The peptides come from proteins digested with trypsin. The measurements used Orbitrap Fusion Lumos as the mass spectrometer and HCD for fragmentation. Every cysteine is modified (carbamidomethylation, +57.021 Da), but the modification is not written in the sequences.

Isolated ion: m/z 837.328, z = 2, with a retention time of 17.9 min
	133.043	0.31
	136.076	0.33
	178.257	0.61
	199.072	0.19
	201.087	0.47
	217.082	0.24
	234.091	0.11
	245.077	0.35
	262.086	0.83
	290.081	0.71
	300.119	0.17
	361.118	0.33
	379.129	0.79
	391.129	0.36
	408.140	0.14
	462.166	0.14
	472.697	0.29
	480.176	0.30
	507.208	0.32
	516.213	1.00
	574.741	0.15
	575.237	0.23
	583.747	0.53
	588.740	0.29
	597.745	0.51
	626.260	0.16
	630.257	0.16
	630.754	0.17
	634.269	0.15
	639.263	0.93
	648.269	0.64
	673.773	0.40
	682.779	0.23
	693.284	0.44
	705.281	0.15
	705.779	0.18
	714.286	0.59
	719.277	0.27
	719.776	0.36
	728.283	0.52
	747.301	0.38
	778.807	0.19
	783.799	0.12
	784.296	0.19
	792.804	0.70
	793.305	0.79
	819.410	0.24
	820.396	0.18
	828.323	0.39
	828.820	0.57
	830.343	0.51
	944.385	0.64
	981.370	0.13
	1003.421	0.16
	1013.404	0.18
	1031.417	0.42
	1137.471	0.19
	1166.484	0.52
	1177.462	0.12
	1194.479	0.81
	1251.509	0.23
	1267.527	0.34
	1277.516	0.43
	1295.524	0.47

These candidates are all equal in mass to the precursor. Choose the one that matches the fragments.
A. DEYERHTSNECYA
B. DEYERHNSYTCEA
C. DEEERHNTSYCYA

It is B, DEYERHNSYTCEA. The b and y ion matches total 7 for A, 18 for B and 2 for C.

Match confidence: 99%
Assigned peaks:
133.043	imm(C(cam))
136.076	imm(Y)
201.087	y2-H2O
217.082	a2
234.091	int TC-CO
245.077	b2
262.086	int TC
290.081	int CE
361.118	y3-H2O
379.129	y3
391.129	int TCE
408.140	b3
462.166	y4-H2O
472.697	b7 2+
480.176	y4
507.208	b8-H2O 2+
516.213	b8 2+
588.740	b9-H2O 2+
597.745	b9 2+
639.263	b10-H2O 2+
648.269	b10 2+
693.284	b5
719.277	b11-H2O 2+
719.776	b11-NH3 2+
728.283	b11 2+
783.799	b12-H2O 2+
784.296	b12-NH3 2+
792.804	b12 2+
793.305	b12 2+ isotope
828.323	prec-H2O 2+
828.820	prec-NH3 2+
830.343	b6
944.385	b7
981.370	y8
1003.421	a8
1013.404	b8-H2O
1031.417	b8
1137.471	y9
1166.484	a9
1177.462	b9-NH3
1194.479	b9
1267.527	a10
1277.516	b10-H2O
1295.524	b10